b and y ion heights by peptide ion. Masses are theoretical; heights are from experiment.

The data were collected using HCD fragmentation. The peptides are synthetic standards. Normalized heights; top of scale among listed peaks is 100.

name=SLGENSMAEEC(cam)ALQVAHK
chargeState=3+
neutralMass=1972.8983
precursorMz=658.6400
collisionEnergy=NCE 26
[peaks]
x:147.113 ab:1 id:y1
x:201.123 ab:21 id:b2
x:258.145 ab:4 id:b3
x:284.172 ab:3 id:y2
x:355.209 ab:5 id:y3
x:387.187 ab:2 id:b4
x:454.277 ab:3 id:y4
x:463.747 ab:1 id:y8 2+
x:582.336 ab:4 id:y5
x:592.790 ab:2 id:y10 2+
x:628.309 ab:9 id:y11 2+
x:693.829 ab:8 id:y12 2+
x:695.420 ab:3 id:y6
x:737.345 ab:10 id:y13 2+
x:766.457 ab:3 id:y7
x:794.366 ab:20 id:y14 2+
x:858.888 ab:6 id:y15 2+
x:887.398 ab:100 id:y16 2+
x:926.488 ab:6 id:y8
x:1055.530 ab:5 id:y9
x:1184.573 ab:4 id:y10
x:1255.610 ab:6 id:y11

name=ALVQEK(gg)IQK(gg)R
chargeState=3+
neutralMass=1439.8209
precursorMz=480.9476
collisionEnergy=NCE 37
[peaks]
x:175.119 ab:48 id:y1
x:185.128 ab:57 id:b2
x:284.197 ab:8 id:b3
x:417.257 ab:41 id:y2
x:450.772 ab:6 id:y5 2+
x:545.315 ab:100 id:y3
x:628.857 ab:9 id:y8 2+
x:658.399 ab:98 id:y4
x:900.537 ab:39 id:y5
x:1029.580 ab:65 id:y6
x:1157.639 ab:7 id:y7

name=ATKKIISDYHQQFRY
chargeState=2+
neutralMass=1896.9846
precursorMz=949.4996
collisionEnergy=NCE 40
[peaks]
x:173.092 ab:6 id:b2
x:301.187 ab:8 id:b3
x:338.182 ab:8 id:y2
x:429.282 ab:13 id:b4
x:485.251 ab:11 id:y3
x:542.366 ab:27 id:b5
x:613.309 ab:11 id:y4
x:655.450 ab:3 id:b6
x:678.820 ab:4 id:y10 2+
x:741.368 ab:17 id:y5
x:878.427 ab:43 id:y6
x:1041.490 ab:100 id:y7
x:1156.517 ab:18 id:y8
x:1243.549 ab:57 id:y9
x:1356.633 ab:71 id:y10
x:1469.717 ab:40 id:y11
x:1597.812 ab:12 id:y12

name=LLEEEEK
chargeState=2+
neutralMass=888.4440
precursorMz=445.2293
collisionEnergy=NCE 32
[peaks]
x:147.113 ab:41 id:y1
x:227.175 ab:20 id:b2
x:276.155 ab:30 id:y2
x:388.687 ab:2 id:y6 2+
x:405.198 ab:15 id:y3
x:534.241 ab:25 id:y4
x:663.283 ab:100 id:y5
x:776.367 ab:78 id:y6

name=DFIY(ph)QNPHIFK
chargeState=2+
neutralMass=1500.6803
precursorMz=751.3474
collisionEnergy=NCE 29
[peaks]
x:147.113 ab:13 id:y1
x:263.103 ab:72 id:b2
x:294.181 ab:37 id:y2
x:376.187 ab:16 id:b3
x:407.265 ab:16 id:y3
x:544.324 ab:11 id:y4
x:563.758 ab:14 id:y8 2+
x:619.216 ab:15 id:b4
x:620.300 ab:45 id:y9 2+
x:641.377 ab:60 id:y5
x:693.834 ab:9 id:y10 2+
x:747.275 ab:5 id:b5
x:755.420 ab:26 id:y6
x:861.318 ab:7 id:b6
x:883.478 ab:28 id:y7
x:1095.430 ab:12 id:b8
x:1126.508 ab:100 id:y8
x:1208.514 ab:15 id:b9
x:1239.592 ab:27 id:y9
x:1355.582 ab:6 id:b10

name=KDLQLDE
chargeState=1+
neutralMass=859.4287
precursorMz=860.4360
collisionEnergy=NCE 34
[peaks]
x:148.060 ab:45 id:y1
x:244.129 ab:83 id:b2
x:263.087 ab:37 id:y2
x:357.213 ab:100 id:b3
x:376.171 ab:20 id:y3
x:485.272 ab:55 id:b4
x:504.230 ab:18 id:y4
x:598.356 ab:80 id:b5
x:713.383 ab:80 id:b6

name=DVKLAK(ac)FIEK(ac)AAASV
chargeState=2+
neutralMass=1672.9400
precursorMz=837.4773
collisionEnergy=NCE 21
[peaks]
x:118.086 ab:2 id:y1
x:205.118 ab:13 id:y2
x:276.155 ab:14 id:y3
x:343.198 ab:3 id:b3
x:347.193 ab:12 id:y4
x:418.230 ab:9 id:y5
x:588.335 ab:3 id:y6
x:628.866 ab:24 id:b10 2+
x:664.385 ab:79 id:b11 2+
x:697.424 ab:25 id:b6
x:699.903 ab:100 id:b12 2+
x:717.378 ab:15 id:y7
x:735.422 ab:90 id:b13 2+
x:778.938 ab:57 id:b14 2+
x:830.462 ab:4 id:y8
x:844.493 ab:24 id:b7
x:957.577 ab:26 id:b8
x:977.530 ab:9 id:y9
x:1086.619 ab:13 id:b9
x:1256.725 ab:17 id:b10
x:1327.762 ab:22 id:b11
x:1398.799 ab:17 id:b12
x:1469.836 ab:4 id:b13

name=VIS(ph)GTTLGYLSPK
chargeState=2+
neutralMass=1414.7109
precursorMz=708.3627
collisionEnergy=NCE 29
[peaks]
x:147.113 ab:21 id:y1
x:213.160 ab:44 id:b2
x:244.166 ab:80 id:y2
x:331.198 ab:69 id:y3
x:380.158 ab:26 id:b3
x:444.282 ab:19 id:y4
x:607.345 ab:24 id:y5
x:664.366 ab:95 id:y6
x:777.451 ab:40 id:y7
x:1036.567 ab:47 id:y10
x:1203.566 ab:100 id:y11

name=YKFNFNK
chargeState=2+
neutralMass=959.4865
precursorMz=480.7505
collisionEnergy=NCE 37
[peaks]
x:147.113 ab:33 id:y1
x:261.156 ab:77 id:y2
x:292.166 ab:21 id:b2
x:399.219 ab:14 id:y6 2+
x:408.224 ab:44 id:y3
x:439.234 ab:12 id:b3
x:522.267 ab:36 id:y4
x:669.336 ab:100 id:y5
x:797.430 ab:28 id:y6

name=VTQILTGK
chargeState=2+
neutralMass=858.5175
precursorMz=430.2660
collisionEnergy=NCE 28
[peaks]
x:147.113 ab:8 id:y1
x:201.123 ab:49 id:b2
x:204.134 ab:21 id:y2
x:209.637 ab:1 id:y4 2+
x:305.182 ab:56 id:y3
x:329.182 ab:8 id:b3
x:330.208 ab:6 id:y6 2+
x:380.732 ab:19 id:y7 2+
x:418.266 ab:57 id:y4
x:442.266 ab:4 id:b4
x:531.350 ab:73 id:y5
x:659.409 ab:100 id:y6
x:760.456 ab:96 id:y7

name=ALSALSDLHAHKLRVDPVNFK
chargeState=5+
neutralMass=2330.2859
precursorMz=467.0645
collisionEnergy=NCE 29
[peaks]
x:147.113 ab:21 id:y1
x:185.128 ab:29 id:b2
x:254.150 ab:6 id:y4 2+
x:272.160 ab:7 id:b3
x:294.181 ab:26 id:y2
x:405.912 ab:6 id:y10 3+
x:408.224 ab:8 id:y3
x:415.563 ab:5 id:b12 3+
x:451.598 ab:2 id:y11 3+
x:453.258 ab:2 id:b13 3+
x:475.277 ab:2 id:y12 3+
x:487.775 ab:1 id:y8 2+
x:520.963 ab:14 id:y13 3+
x:543.314 ab:2 id:b6
x:544.317 ab:6 id:y9 2+
x:558.658 ab:19 id:y14 3+
x:597.000 ab:18 id:y15 3+
x:604.345 ab:29 id:y5
x:608.364 ab:6 id:y10 2+
x:626.011 ab:100 id:y16 3+
x:663.706 ab:82 id:y17 3+
x:676.893 ab:8 id:y11 2+
x:687.385 ab:12 id:y18 3+
x:712.412 ab:12 id:y12 2+
x:716.396 ab:6 id:y19 3+
x:780.942 ab:8 id:y13 2+
x:837.484 ab:1 id:y14 2+
x:894.997 ab:2 id:y15 2+
x:938.513 ab:3 id:y16 2+

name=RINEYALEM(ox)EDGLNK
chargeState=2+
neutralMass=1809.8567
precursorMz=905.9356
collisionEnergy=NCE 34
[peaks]
x:147.113 ab:30 id:y1
x:261.156 ab:95 id:y2
x:374.240 ab:13 id:y3
x:384.235 ab:9 id:b3
x:431.261 ab:74 id:y4
x:495.256 ab:4 id:b8 2+
x:513.278 ab:34 id:b4
x:546.288 ab:24 id:y5
x:675.331 ab:6 id:y6
x:676.341 ab:33 id:b5
x:747.378 ab:53 id:b6
x:822.366 ab:5 id:y7
x:860.462 ab:75 id:b7
x:989.505 ab:100 id:b8
x:1136.541 ab:16 id:b9
x:1265.583 ab:6 id:b10
x:1380.610 ab:22 id:b11
x:1437.631 ab:15 id:b12
x:1550.716 ab:6 id:b13